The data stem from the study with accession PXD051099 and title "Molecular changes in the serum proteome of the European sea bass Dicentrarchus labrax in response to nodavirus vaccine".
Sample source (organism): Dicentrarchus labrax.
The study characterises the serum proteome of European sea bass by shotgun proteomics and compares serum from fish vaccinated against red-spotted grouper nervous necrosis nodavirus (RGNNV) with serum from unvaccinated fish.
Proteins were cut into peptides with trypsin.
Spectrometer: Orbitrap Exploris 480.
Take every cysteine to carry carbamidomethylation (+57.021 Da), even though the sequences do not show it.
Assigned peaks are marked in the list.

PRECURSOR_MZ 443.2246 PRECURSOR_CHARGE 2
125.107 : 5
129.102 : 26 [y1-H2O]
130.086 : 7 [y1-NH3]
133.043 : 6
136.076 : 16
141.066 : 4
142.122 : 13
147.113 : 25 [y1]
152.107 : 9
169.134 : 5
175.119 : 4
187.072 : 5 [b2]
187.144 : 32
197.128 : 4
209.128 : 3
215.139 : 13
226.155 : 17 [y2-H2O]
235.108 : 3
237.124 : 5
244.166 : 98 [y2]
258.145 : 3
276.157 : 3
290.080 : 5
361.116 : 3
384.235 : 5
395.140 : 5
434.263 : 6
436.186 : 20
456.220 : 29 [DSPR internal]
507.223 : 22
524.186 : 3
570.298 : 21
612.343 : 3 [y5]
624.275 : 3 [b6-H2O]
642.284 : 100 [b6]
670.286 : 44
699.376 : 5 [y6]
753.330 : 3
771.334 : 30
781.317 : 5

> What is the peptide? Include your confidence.
ADSPRDPK, probability 95%

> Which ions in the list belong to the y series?
y1, y2, y5 and y6.

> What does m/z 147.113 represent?
The identity of the m/z 147.113 peak is y1: the last residue (K), charge 1+.

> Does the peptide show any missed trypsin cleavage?
Missed cleavages: 1; C-terminal to R5.